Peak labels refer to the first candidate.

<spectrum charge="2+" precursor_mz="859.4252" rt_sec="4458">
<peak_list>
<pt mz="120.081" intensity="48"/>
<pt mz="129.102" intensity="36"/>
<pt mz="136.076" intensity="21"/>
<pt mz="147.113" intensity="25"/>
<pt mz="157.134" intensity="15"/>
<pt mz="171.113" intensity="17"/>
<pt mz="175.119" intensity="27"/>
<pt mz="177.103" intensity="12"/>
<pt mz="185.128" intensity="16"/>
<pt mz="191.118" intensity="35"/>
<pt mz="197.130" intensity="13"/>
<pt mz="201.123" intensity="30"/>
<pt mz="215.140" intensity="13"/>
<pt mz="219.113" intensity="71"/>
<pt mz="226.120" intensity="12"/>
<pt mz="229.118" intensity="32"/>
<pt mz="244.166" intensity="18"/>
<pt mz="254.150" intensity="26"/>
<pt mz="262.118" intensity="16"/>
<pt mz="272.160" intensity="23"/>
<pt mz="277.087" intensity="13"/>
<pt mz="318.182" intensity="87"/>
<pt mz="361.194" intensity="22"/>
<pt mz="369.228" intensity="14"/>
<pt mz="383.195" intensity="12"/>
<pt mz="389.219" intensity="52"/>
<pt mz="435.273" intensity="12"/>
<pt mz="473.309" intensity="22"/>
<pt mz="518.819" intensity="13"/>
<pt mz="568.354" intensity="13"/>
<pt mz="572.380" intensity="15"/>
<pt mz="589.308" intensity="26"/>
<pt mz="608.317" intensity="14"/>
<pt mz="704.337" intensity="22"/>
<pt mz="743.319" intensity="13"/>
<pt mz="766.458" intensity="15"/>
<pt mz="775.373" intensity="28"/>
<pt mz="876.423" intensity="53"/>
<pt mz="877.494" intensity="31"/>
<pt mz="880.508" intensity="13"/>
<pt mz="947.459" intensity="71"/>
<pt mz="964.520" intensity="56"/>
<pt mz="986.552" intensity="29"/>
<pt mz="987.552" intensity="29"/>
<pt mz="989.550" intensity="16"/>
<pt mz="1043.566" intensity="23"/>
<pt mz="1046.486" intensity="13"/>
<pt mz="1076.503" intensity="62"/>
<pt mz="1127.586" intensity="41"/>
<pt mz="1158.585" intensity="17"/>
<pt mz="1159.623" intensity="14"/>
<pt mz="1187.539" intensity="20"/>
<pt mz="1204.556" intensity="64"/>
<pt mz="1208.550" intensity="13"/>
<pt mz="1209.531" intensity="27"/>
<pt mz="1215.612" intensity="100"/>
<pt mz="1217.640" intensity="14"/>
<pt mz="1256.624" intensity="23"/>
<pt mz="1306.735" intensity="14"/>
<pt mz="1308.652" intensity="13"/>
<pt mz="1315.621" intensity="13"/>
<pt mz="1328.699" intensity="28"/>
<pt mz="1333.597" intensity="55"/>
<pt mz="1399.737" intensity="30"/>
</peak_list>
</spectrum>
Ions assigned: 175.119 (y1 +R), 361.194 (y2 +W), 589.308 (y4 +VE), 704.337 (y5 +D), 775.373 (y6 +A), 876.423 (y7 +T), 947.459 (y8 +A), 1076.503 (y9 +E), 1204.556 (y10 +Q), 1333.597 (y11 +E), 171.113 (b2 +LG), 272.160 (b3 +T), 1187.539 (y10-NH3), 254.150 (b3-H2O), 244.166 (a3)
Peptide call: LGTLEQEATADVEWR (confident)
Chemical formula: C74H116N20O27
Theoretical neutral mass: 1716.8319 Da
Precursor error: +2.3 ppm
Intensity explained: 30%
Backbone bonds with an ion: 12 of 14
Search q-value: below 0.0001
Taxon: Homo sapiens
Observed mass: 1716.836 Da

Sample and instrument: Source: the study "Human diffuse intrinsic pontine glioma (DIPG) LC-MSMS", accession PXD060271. Species: Homo sapiens. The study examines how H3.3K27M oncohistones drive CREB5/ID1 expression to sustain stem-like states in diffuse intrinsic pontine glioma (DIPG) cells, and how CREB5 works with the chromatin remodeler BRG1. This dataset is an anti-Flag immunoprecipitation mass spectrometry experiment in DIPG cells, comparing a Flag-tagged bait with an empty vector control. Digested with trypsin. Instrument = Q Exactive HF; fragmentation = HCD.